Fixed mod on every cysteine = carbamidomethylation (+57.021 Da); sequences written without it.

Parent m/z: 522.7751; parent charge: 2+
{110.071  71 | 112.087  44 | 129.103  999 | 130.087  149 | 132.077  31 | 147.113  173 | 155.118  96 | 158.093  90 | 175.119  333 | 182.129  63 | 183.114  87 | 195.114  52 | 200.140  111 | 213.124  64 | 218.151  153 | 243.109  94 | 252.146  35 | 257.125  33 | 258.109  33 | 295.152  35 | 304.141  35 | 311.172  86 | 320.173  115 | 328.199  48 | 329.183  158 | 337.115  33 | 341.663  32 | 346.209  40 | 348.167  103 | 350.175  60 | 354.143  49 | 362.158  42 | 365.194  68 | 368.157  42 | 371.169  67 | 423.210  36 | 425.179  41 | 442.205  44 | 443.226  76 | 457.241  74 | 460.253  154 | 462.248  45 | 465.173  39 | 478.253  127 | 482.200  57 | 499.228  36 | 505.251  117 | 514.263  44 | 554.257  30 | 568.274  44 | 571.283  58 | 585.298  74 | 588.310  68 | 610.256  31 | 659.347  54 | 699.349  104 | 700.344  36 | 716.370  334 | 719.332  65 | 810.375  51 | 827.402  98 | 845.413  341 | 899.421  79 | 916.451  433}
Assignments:
| m/z | ion |
|---|---|
| 147.113 | y1 |
| 218.151 | y2 |
| 346.209 | y3 |
| 460.253 | y4 |
| 588.310 | y5 |
| 659.347 | y6 |
| 716.370 | y7 |
| 845.413 | y8 |
| 423.210 | y8^2 |
| 916.451 | y9 |
| 200.140 | b2 |
| 329.183 | b3 |
| 457.241 | b5 |
| 585.298 | b6 |
| 699.349 | b7 |
| 350.175 | b7^2 |
| 827.402 | b8 |
| 129.103 | y1-H2O |
| 130.087 | y1-NH3 |
| 328.199 | y3-H2O |
| 443.226 | y4-NH3 |
| 571.283 | y5-NH3 |
| 899.421 | y9-NH3 |
| 182.129 | b2-H2O |
| 183.114 | b2-NH3 |
| 311.172 | b3-H2O |
| 568.274 | b6-NH3 |
| 341.663 | b7-NH3^2 |
| 810.375 | b8-NH3 |
| 514.263 | parent-NH3^2 |
| 243.109 | internal QN |
| 257.125 | internal GAQ |
| 258.109 | internal AEG |
| 371.169 | internal QNQ |
| 442.205 | internal AQNQ |
Best hit: KAEGAQNQAK, very strong, 99%
Formula: C42H73N15O16; Calculated monoisotopic mass: 1043.5360 Da; Explained intensity: 70%; Bonds covered: 9 of 9; Order taken from the database: none

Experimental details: Sampled organism(s): Homo sapiens. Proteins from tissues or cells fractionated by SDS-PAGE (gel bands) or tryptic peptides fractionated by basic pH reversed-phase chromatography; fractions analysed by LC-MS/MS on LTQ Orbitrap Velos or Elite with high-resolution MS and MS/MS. Sample conditions: clinical group: histologically normal; time: adult; material: liver; extract: SDS-PAGE gel protein fractionation; method: gel fractionation, LTQ Orbitrap Elite; fraction: 08. Proteins were subjected to digestion with trypsin. These are HCD spectra.